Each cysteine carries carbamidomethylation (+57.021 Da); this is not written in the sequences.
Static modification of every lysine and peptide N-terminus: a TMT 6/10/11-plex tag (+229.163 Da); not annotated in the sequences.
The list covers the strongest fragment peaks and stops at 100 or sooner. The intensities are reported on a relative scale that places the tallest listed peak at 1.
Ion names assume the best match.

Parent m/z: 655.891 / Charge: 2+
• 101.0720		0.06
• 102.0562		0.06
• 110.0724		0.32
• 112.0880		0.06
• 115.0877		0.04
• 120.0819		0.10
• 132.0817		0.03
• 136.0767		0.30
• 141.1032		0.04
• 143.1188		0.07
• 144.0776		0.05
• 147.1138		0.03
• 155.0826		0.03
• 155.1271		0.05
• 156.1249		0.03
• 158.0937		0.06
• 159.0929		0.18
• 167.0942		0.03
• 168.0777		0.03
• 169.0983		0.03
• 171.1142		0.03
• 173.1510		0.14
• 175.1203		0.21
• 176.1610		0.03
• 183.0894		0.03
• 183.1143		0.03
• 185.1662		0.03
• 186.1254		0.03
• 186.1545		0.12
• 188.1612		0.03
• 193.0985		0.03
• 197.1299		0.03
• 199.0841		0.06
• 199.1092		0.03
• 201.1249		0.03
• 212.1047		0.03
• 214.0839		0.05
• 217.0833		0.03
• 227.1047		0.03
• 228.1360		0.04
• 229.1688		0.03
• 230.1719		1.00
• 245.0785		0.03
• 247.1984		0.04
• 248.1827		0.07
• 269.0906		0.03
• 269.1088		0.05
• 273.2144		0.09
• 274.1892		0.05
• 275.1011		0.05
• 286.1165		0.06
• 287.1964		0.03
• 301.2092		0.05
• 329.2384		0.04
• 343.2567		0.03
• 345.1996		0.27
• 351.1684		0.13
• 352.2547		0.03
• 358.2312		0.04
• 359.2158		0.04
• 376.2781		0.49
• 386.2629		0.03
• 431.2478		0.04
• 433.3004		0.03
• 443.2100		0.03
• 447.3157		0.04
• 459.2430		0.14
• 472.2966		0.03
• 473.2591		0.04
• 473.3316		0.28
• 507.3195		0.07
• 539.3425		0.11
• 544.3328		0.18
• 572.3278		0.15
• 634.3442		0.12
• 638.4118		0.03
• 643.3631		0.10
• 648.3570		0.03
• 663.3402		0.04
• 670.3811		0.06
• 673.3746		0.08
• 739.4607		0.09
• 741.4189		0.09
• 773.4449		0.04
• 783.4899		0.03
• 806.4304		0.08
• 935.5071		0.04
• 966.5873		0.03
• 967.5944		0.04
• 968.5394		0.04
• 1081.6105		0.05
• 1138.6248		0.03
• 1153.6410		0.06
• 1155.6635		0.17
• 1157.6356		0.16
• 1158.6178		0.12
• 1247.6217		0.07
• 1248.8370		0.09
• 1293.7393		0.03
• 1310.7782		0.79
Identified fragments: immonium Y (136.08), cleaved tag (230.17), b1 (345.20), y1 (376.28), a3 (431.25), b3 (459.24), y2 (539.34), a4 (544.33), b4 (572.33), y3 (638.41), b5 (673.37), y4 (739.46), b7 (935.51), y7 (966.59), y7 M+1 (967.59), parent (1310.78)
Top candidate: DGGITVYK
ID confidence: very high, 99%
Modifications: only the fixed ones; Chemical formula: C54[13C]8H101N11[15N]2O17; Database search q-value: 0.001; Protein: ABC-type transporter, periplasmic component: HAAT family (H16_A3630, Q0K5N4); Position in protein: 361-368; Taxon: Cupriavidus necator; Precursor neutral mass: 1309.767 Da; Residues the ladder does not order: none

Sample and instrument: Origin (species): Cupriavidus necator H16. The study examines how Cupriavidus necator H16 responds to nitrogen limitation, which induces PHA bioplastic production. Cells were grown 48 h in minimal gluconate medium with full or limited ammonium. They were compared by expression proteomics and by TMT-labelled thermal proteome profiling of intact cells across a heat gradient. Sample conditions: strain: H16; material: cells. The protein sample was treated with trypsin for digestion. The instrument used was Q Exactive. Where isotope peaks gave a fragment's charge, it was converted to its singly charged m/z.